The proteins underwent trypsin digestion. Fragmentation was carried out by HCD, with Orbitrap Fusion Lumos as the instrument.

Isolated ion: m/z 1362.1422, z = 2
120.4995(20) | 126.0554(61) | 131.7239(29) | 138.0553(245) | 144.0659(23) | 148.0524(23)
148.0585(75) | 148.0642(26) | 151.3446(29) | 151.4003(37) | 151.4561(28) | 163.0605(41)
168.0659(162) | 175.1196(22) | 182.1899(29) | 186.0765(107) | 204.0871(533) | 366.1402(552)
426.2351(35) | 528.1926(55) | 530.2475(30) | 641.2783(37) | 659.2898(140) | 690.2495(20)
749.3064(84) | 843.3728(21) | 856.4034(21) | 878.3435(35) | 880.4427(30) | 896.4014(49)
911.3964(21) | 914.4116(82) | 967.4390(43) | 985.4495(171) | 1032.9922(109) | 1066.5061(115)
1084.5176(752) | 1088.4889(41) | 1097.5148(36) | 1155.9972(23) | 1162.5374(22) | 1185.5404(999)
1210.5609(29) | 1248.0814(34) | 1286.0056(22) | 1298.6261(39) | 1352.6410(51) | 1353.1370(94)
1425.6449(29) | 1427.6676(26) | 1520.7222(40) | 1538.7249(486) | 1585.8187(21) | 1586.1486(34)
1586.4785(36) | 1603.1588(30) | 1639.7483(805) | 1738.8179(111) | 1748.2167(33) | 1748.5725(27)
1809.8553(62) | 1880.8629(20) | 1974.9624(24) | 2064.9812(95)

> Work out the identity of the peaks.
y(1): 175.1196
int PSAAV: 426.2351
b(5): 530.2475
b(6)-H2O: 641.2783
b(6): 659.2898
y(7): 749.3064
b(8): 843.3728
y(8): 878.3435
b(9)-H2O: 896.4014
b(9): 914.4116
b(10)-H2O: 967.4390
b(10): 985.4495
y(20) 2+: 1032.9922
b(11)-H2O: 1066.5061
b(11): 1084.5176
y(10): 1088.4889
y(21) 2+: 1097.5148
y(11): 1185.5404
y(24) 2+: 1248.0814
y(12): 1298.6261
parent-H2O 2+: 1353.1370
b(14): 1425.6449
y(13): 1427.6676
b(15)-H2O: 1520.7222
b(15): 1538.7249
y(15): 1639.7483
y(16): 1738.8179
y(17): 1809.8553
b(19): 1974.9624
y(20): 2064.9812

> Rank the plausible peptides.
EVTAEEPSAAVPDEIPPLEGDEDASR, probability 99%

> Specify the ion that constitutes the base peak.
What appears at m/z 1185.5404 is y(11), namely the last 11 residues (PPLEGDEDASR), charge 1+.

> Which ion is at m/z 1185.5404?
The ion at m/z 1185.5404 is y(11), corresponding to the last 11 residues (PPLEGDEDASR), charge 1+.

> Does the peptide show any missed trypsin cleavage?
Zero.

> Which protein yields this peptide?
Heat shock protein HSP 90-beta (HSP90AB1, Q76LV1, Bos taurus), residues 694 to 719; it is shared, with other genes numbering 1.